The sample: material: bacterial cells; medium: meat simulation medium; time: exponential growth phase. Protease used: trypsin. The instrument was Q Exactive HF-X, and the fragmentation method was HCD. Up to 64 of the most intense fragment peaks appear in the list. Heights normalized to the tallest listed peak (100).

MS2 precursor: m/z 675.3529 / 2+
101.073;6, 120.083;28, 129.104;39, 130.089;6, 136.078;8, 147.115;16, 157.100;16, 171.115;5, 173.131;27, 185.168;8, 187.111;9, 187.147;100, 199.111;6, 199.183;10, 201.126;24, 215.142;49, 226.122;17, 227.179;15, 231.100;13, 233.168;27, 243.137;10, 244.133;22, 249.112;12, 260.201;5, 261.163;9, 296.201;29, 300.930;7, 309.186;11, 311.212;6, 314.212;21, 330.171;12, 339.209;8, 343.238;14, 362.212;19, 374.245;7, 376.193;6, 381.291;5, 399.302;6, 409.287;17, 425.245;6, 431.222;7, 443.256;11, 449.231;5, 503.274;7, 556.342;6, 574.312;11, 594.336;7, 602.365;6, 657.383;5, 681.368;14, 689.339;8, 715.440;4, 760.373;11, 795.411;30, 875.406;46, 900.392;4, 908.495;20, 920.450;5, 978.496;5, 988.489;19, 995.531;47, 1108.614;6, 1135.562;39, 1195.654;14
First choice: TIFIDADAC(cam)PVK (confidence 0.99)
Mods: carbamidomethylation on C9
Chemical formula: C60H96N14O19S
Calculated mass: 1348.6697 Da
Error: +16.0 ppm
Explained intensity: 42%
Bond coverage: 9 of 11
Taxon: Carnobacterium divergens
Measured neutral mass: 1348.691 Da
Stretches of unproven order: T1-I2, P10-V11
Annotated peaks: 147.115 y1 | 343.238 y3 | 503.274 y4 | 574.312 y5 | 689.339 y6 | 760.373 y7 | 875.406 y8 | 988.489 y9 | 1135.562 y10 | 215.142 b2 | 362.212 b3 | 129.104 y1-H2O | 130.089 y1-NH3 | 187.147 a2 | 376.193 internal-FID | 120.083 imm F